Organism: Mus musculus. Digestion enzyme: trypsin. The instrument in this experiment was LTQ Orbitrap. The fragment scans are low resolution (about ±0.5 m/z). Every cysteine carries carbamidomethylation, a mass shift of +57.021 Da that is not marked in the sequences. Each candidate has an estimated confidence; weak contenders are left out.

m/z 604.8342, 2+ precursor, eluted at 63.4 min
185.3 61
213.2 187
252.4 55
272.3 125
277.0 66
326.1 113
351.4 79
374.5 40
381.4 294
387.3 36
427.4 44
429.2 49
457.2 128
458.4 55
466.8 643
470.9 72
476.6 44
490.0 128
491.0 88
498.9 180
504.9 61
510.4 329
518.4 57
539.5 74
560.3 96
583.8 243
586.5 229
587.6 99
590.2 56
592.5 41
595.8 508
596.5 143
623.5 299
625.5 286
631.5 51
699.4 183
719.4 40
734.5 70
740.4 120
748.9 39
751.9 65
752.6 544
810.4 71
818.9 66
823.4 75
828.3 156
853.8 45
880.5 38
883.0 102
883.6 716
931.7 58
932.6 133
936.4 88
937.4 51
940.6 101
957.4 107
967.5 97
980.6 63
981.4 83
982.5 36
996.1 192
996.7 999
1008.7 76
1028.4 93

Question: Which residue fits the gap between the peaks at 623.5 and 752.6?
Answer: Gap: 129.1 | Match: glutamate (E) | Residue mass: 129.0

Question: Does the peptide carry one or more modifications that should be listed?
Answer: Modified: yes (a heavy SILAC label on R10).

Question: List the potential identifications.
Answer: VLLMELEEAR(+6)
P(correct): 0.99

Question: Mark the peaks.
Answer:
252.4	y2
381.4	y3
510.4	y4
623.5	y5
752.6	y6
883.6	y7
996.7	y8
498.9	y8++
213.2	b2
326.1	b3
457.2	b4
586.5	b5
699.4	b6
957.4	b8
1028.4	b9
734.5	y6-H2O
490.0	y8-H2O++
185.3	a2
595.8	precursor-H2O++
458.4	b4 isotope
587.6	b5 isotope